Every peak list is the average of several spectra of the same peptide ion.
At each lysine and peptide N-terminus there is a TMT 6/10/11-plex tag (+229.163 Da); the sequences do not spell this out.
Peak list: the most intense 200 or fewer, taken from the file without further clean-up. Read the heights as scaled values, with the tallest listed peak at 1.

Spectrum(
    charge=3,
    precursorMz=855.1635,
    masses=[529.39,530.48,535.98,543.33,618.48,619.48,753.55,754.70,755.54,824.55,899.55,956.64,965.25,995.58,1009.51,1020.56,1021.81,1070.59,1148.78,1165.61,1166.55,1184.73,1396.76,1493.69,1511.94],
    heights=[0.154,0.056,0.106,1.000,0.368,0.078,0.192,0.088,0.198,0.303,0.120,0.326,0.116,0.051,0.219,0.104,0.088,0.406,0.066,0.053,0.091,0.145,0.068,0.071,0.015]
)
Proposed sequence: TLVLPVPAFNVINGGSHAGNK (99%)
Calculated mass: 2562.4688 Da
Matched intensity: 81%
Residues whose order the peaks leave open: T1-V3, L4-P5, V6-A8, N10-I12, G15-S16, G19-K21
Fragment assignments:
  618.48 y4
  755.54 y5
  899.55 y7
  956.64 y8
  1070.59 y9
  535.98 y9 2+
  1396.76 y12
  543.33 b3
  753.55 b5
  1020.56 b8
  1009.51 b18 2+
  529.39 y3-H2O
  1165.61 y10-H2O
  1166.55 y10-NH3
  530.48 y3-H2O isotope
  619.48 y4 isotope
  754.70 b5 isotope

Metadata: The sample originates from Zea mays. Ion dissociation was performed by CID. Fragment masses are of low resolution, good to about 0.5 m/z.